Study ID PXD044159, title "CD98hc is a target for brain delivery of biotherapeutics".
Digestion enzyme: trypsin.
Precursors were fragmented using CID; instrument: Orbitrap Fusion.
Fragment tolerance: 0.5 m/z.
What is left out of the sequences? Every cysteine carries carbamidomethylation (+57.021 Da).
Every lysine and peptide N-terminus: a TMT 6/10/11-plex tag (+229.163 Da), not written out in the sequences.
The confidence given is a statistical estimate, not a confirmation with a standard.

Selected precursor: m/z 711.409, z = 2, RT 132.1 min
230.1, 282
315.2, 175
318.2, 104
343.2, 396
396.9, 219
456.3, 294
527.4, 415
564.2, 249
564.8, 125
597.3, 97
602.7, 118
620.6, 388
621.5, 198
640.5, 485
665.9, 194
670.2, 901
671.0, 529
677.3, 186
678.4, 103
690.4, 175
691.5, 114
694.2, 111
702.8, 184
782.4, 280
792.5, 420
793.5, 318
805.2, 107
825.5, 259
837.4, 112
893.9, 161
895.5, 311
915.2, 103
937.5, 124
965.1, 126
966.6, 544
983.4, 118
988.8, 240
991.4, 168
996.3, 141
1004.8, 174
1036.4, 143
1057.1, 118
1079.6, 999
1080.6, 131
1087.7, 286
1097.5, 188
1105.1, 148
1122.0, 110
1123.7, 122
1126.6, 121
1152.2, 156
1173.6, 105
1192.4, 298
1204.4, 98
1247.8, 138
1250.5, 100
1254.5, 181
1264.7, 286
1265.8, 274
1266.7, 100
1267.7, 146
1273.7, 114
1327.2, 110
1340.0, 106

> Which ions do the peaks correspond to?
y2-NH3 318.2, b1 343.2, b2 456.3, b3 527.4, y4 597.3, b4 640.5, y6 782.4, b6 825.5, y7 895.5, y8 966.6, y9 1079.6, y9 13C 1080.6, b8 1087.7, b9 1247.8

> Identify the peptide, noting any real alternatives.
IIAIANYVCR
Est. probability: 99%
Competing matches: n/a

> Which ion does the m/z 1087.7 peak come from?
The m/z 1087.7 peak is b8, meaning the first 8 residues (IIAIANYV), charge 1+.

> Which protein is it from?
Gamma-interferon-inducible protein 16 (IFI16, Q16666), residues 629 to 638.